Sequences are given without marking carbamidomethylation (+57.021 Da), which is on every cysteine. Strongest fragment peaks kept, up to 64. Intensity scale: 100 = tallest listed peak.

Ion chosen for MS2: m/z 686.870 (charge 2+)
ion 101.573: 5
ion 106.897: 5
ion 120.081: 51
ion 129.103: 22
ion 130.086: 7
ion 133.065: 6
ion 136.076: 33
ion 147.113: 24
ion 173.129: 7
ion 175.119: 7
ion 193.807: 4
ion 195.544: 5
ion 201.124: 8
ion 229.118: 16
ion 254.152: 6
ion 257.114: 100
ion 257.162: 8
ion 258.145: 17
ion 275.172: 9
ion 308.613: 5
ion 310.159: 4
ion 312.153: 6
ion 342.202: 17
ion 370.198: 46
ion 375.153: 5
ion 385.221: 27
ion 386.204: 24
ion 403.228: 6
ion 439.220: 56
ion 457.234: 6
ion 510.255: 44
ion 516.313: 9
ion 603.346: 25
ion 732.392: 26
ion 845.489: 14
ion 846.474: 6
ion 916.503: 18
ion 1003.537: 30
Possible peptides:
1. [+27.9949]-EVLSALESIQQK [fairly confident, 90%]
Modifications: formylation on the N-terminus; Explained intensity: 79%; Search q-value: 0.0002; Taxon: Sordaria macrospora
Marked peaks: 257.114 [b2], 439.220 [b4-H2O], 370.198 [b3], 510.255 [b5-H2O], 1003.537 [y9], 385.221 [y3-H2O], 732.392 [y6], 603.346 [y5], 386.204 [y3-NH3], 147.113 [y1], 129.103 [y1-H2O], 916.503 [y8], 342.202 [a3], 258.145 [y2-NH3], 229.118 [a2], 845.489 [y7], 275.172 [y2], 516.313 [y4], 201.124 [internal LS], 257.162 [y2-H2O], 173.129 [internal LS-CO], 130.086 [y1-NH3], 457.234 [b4], 403.228 [y3]

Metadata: The sample was obtained from Sordaria macrospora. The sample: material: mycelium, biotin affinity-enriched proteins; medium: Biomalt maize medium. Enzyme: trypsin. MS instrument: Q Exactive HF. Multiply charged fragments may be listed at their singly charged m/z, since the data were charge-deconvoluted.